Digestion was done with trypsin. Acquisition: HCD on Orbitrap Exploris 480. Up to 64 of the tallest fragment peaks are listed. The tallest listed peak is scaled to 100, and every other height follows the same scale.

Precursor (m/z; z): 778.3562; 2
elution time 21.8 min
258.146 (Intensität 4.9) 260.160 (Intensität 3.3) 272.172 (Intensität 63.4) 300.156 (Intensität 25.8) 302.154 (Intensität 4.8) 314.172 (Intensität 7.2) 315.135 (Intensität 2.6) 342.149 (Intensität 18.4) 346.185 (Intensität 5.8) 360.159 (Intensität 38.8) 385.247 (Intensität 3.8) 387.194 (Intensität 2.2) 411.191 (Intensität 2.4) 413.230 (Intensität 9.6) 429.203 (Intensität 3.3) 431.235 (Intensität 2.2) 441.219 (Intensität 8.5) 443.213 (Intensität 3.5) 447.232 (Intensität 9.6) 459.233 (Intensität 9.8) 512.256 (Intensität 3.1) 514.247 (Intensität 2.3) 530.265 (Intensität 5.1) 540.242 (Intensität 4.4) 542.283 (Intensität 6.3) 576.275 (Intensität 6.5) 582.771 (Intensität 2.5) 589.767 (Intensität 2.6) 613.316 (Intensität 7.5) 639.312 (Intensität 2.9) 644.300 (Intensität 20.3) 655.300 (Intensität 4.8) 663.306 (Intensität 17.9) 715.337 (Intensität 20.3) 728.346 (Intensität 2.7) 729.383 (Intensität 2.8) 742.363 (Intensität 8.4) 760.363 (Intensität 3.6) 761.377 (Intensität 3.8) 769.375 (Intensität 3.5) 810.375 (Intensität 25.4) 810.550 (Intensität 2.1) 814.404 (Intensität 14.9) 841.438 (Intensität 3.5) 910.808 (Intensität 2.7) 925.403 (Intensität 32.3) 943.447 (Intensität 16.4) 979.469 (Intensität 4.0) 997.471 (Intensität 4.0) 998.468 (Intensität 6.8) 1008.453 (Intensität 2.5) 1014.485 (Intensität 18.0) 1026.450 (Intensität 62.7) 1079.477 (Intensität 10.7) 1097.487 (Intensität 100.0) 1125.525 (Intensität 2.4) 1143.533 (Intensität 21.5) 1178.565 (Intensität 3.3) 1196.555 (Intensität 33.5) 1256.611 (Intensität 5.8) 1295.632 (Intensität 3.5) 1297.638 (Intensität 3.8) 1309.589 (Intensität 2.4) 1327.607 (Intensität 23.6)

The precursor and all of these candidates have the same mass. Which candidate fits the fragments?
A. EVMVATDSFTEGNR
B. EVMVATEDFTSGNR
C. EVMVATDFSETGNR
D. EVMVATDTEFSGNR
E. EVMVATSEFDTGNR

Answer: C (EVMVATDFSETGNR).

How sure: high, 99%
Ion assignments: 346.185 [y_3], 447.232 [y_4], 576.275 [y_5], 663.306 [y_6], 810.375 [y_7], 925.403 [y_8], 1026.450 [y_9], 1097.487 [y_10], 1196.555 [y_11], 1327.607 [y_12], 360.159 [b_3], 459.233 [b_4], 530.265 [b_5], 1079.477 [y_10-H2O], 540.242 [y_10-H2O²⁺], 1309.589 [y_12-H2O], 655.300 [y_12-H2O²⁺], 342.149 [b_3-H2O], 441.219 [b_4-H2O], 512.256 [b_5-H2O], 431.235 [a_4], 302.154 [MVA internal]